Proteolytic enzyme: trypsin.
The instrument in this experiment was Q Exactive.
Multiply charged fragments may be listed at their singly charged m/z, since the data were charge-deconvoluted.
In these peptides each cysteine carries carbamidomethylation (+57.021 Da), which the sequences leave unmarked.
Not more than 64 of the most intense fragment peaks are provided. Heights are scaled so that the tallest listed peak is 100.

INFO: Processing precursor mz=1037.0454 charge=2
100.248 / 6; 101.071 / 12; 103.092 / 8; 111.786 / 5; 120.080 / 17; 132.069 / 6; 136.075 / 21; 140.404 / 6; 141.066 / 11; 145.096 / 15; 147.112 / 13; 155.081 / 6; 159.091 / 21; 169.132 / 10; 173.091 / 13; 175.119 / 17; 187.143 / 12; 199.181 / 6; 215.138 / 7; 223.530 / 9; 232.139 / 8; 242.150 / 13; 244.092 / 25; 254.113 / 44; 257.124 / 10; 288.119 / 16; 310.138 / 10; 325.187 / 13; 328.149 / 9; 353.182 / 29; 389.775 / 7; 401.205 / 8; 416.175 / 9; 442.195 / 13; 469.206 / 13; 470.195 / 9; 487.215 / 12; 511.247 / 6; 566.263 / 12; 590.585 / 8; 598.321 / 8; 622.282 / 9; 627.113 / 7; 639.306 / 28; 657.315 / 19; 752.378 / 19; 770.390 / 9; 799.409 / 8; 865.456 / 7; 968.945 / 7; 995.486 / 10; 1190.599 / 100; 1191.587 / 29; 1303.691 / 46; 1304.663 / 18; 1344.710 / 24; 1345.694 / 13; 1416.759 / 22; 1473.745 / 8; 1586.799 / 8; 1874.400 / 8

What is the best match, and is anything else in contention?
#1 TADQAGLIIPVEISVFEDR	99%

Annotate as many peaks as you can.
- 1190.599: y(10)
- 1303.691: y(11)
- 639.306: b(7)-H2O
- 244.092: internal DQ
- 1416.759: y(12)
- 657.315: b(7)
- 175.119: y(1)
- 120.080: immonium F
- 288.119: b(3)
- 145.096: a(2)
- 173.091: b(2)
- 469.206: b(5)-H2O
- 242.150: internal AGL
- 101.071: immonium Q
- 566.263: y(4)
- 487.215: b(5)
- 257.124: internal QAG
- 770.390: b(8)
- 416.175: b(4)
- 470.195: b(5)-NH3
- 865.456: y(7)
- 155.081: b(2)-H2O